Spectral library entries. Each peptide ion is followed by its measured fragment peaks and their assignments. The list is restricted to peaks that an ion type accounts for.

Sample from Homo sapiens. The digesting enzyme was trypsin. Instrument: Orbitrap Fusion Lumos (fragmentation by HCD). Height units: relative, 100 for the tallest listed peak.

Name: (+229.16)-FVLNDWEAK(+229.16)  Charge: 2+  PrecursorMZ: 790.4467
[
- 120.080 / 14 "imm(F)"
- 159.091 / 8 "imm(W)"
- 230.170 / 100 "cleaved tag"
- 349.244 / 11 "a1"
- 376.275 / 28 "y1"
- 377.239 / 55 "b1"
- 430.287 / 7 "y2-NH3"
- 447.312 / 35 "y2"
- 476.308 / 36 "b2"
- 576.357 / 13 "y3"
- 589.390 / 18 "b3"
- 703.436 / 15 "b4"
- 762.432 / 51 "y4"
- 781.444 / 8 "precursor-H2O++"
- 781.934 / 19 "precursor-NH3++"
- 818.462 / 58 "b5"
- 877.461 / 13 "y5"
- 976.540 / 8 "a6"
- 991.506 / 27 "y6"
- 1004.536 / 12 "b6"
- 1104.587 / 27 "y7"
- 1133.581 / 22 "b7"
- 1203.654 / 14 "y8"
- 1204.611 / 10 "b8"
]
P(correct): 0.99

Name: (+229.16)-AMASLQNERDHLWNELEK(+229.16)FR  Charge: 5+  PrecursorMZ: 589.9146
[
- 110.071 / 13 "imm(H)"
- 120.080 / 10 "imm(F)"
- 159.091 / 19 "imm(W)"
- 230.170 / 21 "cleaved tag"
- 301.207 / 10 "b1"
- 432.249 / 16 "b2"
- 461.290 / 17 "y5++"
- 494.917 / 12 "b11+++"
- 503.286 / 31 "b3"
- 525.813 / 14 "y6++"
- 572.308 / 18 "b4-H2O"
- 582.834 / 76 "y7++"
- 586.514 / 17 "precursor-NH3^5"
- 586.711 / 10 "precursor-NH3^5 13C"
- 673.342 / 55 "b10++"
- 675.874 / 100 "y8++"
- 703.404 / 12 "b5"
- 705.705 / 46 "y14+++"
- 732.416 / 17 "y9++"
- 733.365 / 11 "b11-NH3++"
- 741.872 / 83 "b11++"
- 748.391 / 55 "y15+++"
- 786.083 / 12 "y16+++"
- 798.415 / 20 "b12++"
- 815.096 / 14 "y17+++"
]
P(correct): 0.99